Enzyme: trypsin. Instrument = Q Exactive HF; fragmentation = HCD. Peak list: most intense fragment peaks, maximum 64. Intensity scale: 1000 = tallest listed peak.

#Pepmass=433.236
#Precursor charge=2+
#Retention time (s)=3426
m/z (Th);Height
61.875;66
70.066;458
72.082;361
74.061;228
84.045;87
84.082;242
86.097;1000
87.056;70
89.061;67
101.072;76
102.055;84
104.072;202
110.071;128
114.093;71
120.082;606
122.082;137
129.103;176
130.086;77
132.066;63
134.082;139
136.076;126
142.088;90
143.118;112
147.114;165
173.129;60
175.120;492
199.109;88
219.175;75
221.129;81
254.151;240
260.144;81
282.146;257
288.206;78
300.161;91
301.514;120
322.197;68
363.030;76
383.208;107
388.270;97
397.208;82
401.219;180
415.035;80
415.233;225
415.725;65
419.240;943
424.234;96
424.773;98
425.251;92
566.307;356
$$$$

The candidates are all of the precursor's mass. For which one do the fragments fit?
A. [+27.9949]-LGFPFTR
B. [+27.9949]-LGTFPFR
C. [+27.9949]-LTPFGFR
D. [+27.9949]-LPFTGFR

B, sequence [+27.9949]-LGTFPFR. Matches (b and y ions) = 3 for A, 6 for B, 2 for C and 2 for D.

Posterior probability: 90%
What each peak is: 70.066 (immonium P); 74.061 (immonium T); 86.097 (immonium L/I); 114.093 (a(1)); 120.082 (immonium F); 142.088 (b(1)); 175.120 (y(1)); 199.109 (b(2)); 282.146 (b(3)-H2O); 300.161 (b(3)); 419.240 (y(3)); 424.234 (precursor-H2O++); 566.307 (y(4))